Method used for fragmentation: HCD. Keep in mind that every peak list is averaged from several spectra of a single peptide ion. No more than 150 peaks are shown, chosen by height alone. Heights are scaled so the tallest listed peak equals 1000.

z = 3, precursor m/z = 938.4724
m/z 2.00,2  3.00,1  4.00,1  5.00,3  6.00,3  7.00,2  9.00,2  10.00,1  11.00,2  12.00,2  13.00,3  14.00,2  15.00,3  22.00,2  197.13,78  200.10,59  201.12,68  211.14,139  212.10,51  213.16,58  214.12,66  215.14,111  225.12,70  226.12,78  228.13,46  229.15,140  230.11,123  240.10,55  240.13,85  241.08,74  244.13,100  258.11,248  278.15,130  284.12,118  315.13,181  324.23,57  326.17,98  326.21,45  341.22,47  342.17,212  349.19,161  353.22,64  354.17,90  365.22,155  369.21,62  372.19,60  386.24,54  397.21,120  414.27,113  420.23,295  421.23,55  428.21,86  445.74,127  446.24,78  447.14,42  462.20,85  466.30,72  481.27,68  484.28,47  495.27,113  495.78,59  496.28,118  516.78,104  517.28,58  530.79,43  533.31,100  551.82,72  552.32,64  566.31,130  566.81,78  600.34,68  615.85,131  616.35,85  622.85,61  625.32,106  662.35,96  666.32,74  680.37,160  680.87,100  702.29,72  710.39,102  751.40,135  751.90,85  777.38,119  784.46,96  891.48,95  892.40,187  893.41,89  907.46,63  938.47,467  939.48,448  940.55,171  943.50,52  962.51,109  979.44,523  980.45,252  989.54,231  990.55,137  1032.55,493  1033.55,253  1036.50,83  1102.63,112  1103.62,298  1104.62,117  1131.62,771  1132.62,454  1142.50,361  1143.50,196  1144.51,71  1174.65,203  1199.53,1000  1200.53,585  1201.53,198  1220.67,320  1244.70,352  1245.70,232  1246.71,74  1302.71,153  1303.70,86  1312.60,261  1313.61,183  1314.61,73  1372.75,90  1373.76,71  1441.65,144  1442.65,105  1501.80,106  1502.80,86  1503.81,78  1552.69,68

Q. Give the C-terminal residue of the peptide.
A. K, that is, lysine.

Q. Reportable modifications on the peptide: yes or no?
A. No, there is none to report.

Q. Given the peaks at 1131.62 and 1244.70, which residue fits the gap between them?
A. The residue mass of leucine or isoleucine (L/I) is 113.08, which matches the gap of 113.08.

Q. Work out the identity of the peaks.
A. 278.15 y2, 349.19 y3, 420.23 y4, 533.31 y5, 662.35 y6, 777.38 y7, 892.40 y8, 979.44 y9, 1142.50 y10, 1199.53 y11, 1312.60 y12, 1441.65 y13, 240.13 b3, 353.22 b4, 466.30 b5, 445.74 b9^2, 1032.55 b11, 516.78 b11^2, 1131.62 b12, 566.31 b12^2, 1244.70 b13, 622.85 b13^2, 1372.75 b14, 1501.80 b15, 751.40 b15^2, 1552.69 y14-NH3, 943.50 b10-H2O, 1103.62 a12, 938.47 precursor^3, 211.14 internal PL, 213.16 internal VL, 226.12 internal TAA-H2O, 230.11 internal QE-CO, 240.10 internal QE-H2O, 244.13 internal TAA, 258.11 internal QE, 324.23 internal PLL, 341.22 internal VLQ, 428.21 internal QELG, 447.14 internal SDDE, 484.28 internal LQEL, 421.23 y4 isotope, 446.24 b9^2 isotope, 517.28 b11^2 isotope, 566.81 b12^2 isotope, 751.90 b15^2 isotope, 893.41 y8 isotope, 980.45 y9 isotope, 1033.55 b11 isotope, 1104.62 a12 isotope, 1132.62 b12 isotope, 1143.50 y10 isotope, 1144.51 y10 2nd isotope, 1200.53 y11 isotope, 1201.53 y11 2nd isotope, 1245.70 b13 isotope, 1246.71 b13 2nd isotope, 1313.61 y12 isotope, 1314.61 y12 2nd isotope, 1373.76 b14 isotope, 1442.65 y13 isotope, 1502.80 b15 isotope, 1503.81 b15 2nd isotope

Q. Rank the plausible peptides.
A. AAPLLGEHTAAVLQELGYSDDEIAAMK, very strong, 99%